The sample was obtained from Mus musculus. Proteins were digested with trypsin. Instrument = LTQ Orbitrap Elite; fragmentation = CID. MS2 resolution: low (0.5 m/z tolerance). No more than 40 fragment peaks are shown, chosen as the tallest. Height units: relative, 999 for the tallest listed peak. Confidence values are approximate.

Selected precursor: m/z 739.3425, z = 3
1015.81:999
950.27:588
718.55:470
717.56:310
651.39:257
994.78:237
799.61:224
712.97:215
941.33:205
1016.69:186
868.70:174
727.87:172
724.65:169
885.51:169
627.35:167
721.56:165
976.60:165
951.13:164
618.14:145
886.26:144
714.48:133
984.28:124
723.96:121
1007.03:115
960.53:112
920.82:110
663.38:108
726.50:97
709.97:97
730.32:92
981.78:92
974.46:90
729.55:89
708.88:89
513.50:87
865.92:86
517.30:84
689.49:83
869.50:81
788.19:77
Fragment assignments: 627.35 y5+, 799.61 y13++, 885.51 y15++, 950.27 y16++, 1015.81 y17++, 920.82 b15++
Rank 1: K(cm)MEGDLNEMEIQLNHSNR (confidence 0.75); else anything else (confidence 0.25)
Neutral mass: 2215.006 Da